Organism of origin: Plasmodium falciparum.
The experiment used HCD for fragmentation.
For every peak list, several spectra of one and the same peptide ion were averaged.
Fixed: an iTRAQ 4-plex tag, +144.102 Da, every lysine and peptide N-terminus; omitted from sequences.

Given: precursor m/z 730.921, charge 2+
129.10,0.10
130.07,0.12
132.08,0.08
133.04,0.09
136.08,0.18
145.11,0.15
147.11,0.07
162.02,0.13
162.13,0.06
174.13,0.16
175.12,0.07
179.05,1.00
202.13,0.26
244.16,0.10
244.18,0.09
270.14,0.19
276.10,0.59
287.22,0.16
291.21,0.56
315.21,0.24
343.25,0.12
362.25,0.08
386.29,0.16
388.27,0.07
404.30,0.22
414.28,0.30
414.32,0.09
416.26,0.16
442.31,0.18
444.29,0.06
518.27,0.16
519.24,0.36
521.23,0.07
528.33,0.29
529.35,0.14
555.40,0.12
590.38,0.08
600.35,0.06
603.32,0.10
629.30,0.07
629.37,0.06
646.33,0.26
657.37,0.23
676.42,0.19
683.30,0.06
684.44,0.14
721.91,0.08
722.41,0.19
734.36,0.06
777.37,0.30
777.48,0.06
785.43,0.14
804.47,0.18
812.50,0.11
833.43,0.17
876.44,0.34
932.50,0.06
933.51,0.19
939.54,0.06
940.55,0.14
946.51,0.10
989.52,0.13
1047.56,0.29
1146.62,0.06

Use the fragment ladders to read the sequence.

The precursor appears at m/z 730.921 with charge 2+; its neutral mass is 1459.827 Da.

Take water plus a proton (19.018) as the start and read the y series from the C-terminus:
y1 175.12: +156.10 = R
y3 416.26: +241.14 = a gap (could be L/I + Q, in either order)
y4 529.35: +113.09 = L/I
y5 676.42: +147.07 = F
y6 804.47: +128.05 = Q
y7 933.51: +129.04 = E
y8 1047.56: +114.05 = N
y9 1146.62: +99.06 = V
Delta (MH+ - last y): 314.21 = a gap (could be A + V, or G + L/I, after taking off the terminal +144.10, in either order)

b series, N-terminal residue first, counted from a proton (1.007):
b2 315.21: +314.20 = a gap (could be A + V, or G + L/I, after taking off the terminal +144.10, in either order)
b3 414.28: +99.07 = V
b4 528.33: +114.05 = N
b5 657.37: +129.04 = E
b6 785.43: +128.06 = Q
b7 932.50: +147.07 = F

These steps get as far as [314.20 Da]VNEQFL[241.14 Da]R, leaving the gaps open. Any L could be I.

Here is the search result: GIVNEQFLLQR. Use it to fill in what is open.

(itraq4)-GI weighs 314.208, for the gap of 314.20.
LQ weighs 241.143, for the gap of 241.14.
The peptide's calculated mass is 1459.827 Da.

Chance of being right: 0.99
Ion assignments:
145.11 tag ion
175.12 y1
287.22 a2
315.21 b2
386.29 a3
414.28 b3
416.26 y3
528.33 b4
529.35 y4
629.37 a5
657.37 b5
676.42 y5
721.91 prec-H2O²⁺
722.41 prec-NH3²⁺
785.43 b6
804.47 y6
932.50 b7
933.51 y7
1047.56 y8
1146.62 y9